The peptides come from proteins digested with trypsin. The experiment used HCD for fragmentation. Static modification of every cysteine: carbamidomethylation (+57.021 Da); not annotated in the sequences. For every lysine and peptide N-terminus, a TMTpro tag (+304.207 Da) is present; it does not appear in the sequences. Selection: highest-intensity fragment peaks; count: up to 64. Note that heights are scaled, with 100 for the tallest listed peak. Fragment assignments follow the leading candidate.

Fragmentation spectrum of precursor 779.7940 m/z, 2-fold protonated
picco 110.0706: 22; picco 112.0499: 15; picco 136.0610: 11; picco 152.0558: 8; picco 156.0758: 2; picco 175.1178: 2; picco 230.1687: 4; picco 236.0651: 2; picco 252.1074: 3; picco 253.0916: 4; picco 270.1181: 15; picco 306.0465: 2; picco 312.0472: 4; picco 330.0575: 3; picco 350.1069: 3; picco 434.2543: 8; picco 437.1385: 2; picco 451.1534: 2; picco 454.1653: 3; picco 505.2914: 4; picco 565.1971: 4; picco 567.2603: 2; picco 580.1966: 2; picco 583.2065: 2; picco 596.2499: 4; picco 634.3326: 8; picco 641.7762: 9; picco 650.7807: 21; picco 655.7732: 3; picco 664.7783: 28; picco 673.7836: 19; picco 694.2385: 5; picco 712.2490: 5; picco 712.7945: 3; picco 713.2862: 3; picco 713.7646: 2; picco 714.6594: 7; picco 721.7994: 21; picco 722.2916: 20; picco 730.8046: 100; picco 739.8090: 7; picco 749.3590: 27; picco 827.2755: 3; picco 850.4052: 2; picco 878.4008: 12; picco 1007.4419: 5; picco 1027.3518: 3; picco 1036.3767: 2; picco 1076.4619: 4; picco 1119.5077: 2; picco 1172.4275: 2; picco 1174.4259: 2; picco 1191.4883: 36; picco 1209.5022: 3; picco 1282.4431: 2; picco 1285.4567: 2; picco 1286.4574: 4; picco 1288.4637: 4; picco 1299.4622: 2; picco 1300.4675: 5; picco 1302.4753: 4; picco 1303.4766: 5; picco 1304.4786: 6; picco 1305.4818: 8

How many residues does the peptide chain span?
The peptide is 10 residues long.

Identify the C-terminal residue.
N (asparagine).

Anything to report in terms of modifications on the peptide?
Yes, this peptide carries phosphorylation on S7.

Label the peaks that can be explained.
270.1181 [y2+ +HN], 434.2543 [b1+ +E], 505.2914 [b2+ +A], 634.3326 [b3+ +E], 749.3590 [b4+ +D], 878.4008 [b5+ +E], 1007.4419 [b6+ +E], 713.7646 [b9++ +S(ph)DH], 252.1074 [y2-H2O+], 253.0916 [y2-NH3+], 454.1653 [y4-H3PO4+], 583.2065 [y5-H3PO4+], 712.2490 [y6-H3PO4+], 827.2755 [y7-H3PO4+], 1027.3518 [y9-H3PO4+], 1076.4619 [b7-H3PO4+], 1191.4883 [b8-H3PO4+], 664.7783 [b9-H3PO4++], 850.4052 [a5+], 730.8046 [prec-H3PO4++], 110.0706 [immonium H]

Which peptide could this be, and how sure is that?
EAEDEES(ph)DHN - 0.99

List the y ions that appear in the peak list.
y2.

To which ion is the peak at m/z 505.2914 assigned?
You are looking at b2+ at m/z 505.2914, which corresponds to the first 2 residues (EA), charge 1+.

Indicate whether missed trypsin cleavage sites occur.
No missed sites.

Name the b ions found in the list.
b1, b2, b3, b4, b5, b6 and b9.